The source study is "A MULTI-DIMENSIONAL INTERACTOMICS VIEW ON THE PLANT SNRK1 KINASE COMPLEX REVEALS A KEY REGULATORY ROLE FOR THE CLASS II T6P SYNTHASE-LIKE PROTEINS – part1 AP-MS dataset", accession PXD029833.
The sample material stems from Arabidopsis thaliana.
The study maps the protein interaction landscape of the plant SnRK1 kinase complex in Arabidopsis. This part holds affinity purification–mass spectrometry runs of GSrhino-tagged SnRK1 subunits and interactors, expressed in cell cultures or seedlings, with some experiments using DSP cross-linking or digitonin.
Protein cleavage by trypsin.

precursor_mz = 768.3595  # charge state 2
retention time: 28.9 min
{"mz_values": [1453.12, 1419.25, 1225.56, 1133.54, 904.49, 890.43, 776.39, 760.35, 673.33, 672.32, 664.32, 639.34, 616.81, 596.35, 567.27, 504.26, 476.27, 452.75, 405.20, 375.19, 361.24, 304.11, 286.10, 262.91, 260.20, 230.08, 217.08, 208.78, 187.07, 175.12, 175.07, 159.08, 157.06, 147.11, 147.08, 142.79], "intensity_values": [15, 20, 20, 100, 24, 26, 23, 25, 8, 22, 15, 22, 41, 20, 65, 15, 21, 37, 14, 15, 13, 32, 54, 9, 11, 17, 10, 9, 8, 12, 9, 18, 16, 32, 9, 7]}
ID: SSEVGWNHYDTIK (prob. 0.99)
PTMs: none
Elemental formula: C68H98N18O23
Calculated monoisotopic mass: 1534.7052 Da
Precursor mass error: -0.5 ppm
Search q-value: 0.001
Stretches of unproven order: G5-W6
Interpreted peaks:
147.08  a2
147.11  y1
157.06  b2-H2O
175.07  b2
217.08  int(SE)
260.20  y2
286.10  b3-H2O
304.11  b3
361.24  y3
476.27  y4
567.27  y9++
616.81  y10++
639.34  y5
672.32  y11-H2O++
776.39  y6
890.43  y7
1133.54  y9